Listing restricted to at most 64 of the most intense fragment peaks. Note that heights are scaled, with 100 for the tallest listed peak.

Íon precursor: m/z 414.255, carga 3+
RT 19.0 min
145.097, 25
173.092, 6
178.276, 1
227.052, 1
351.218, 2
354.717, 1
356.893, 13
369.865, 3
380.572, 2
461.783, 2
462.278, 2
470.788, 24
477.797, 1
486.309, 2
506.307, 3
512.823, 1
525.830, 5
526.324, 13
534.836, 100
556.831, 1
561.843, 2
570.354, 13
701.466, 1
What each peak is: 701.466 is y6; 486.309 is y8++ +NR; 534.836 is y9++ +P; 356.893 is y9+++; 570.354 is y10++ +A; 380.572 is y10+++; 173.092 is b2 +TA; 477.797 is y8-NH3++; 525.830 is y9-H2O++; 526.324 is y9-NH3++; 561.843 is y10-NH3++; 145.097 is a2
Ranking:
1. TAPNRAIRITK (prob. 0.90)
Formula: C53H97N19O15 | Theoretical neutral mass: 1239.7412 Da | Matched intensity: 81% | Cleavages seen: 4 of 10 | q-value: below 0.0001 | Protein match: Deoxynucleoside triphosphate triphosphohydrolase SAMHD1 (SAMHD1, Q9Y3Z3) | Residues whose order the peaks leave open: N4-R5, A6-K11

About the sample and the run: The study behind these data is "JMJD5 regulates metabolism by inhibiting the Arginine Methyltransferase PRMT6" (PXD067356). The study's record names Homo sapiens and Mus musculus. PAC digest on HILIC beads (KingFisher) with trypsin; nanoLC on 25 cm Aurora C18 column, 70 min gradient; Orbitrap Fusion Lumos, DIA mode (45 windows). Recorded for this sample: genotype: JMJD5 wild type. Cleavage enzyme: trypsin. Mass spectrometer: Orbitrap Fusion Lumos. Fragmentation method: HCD.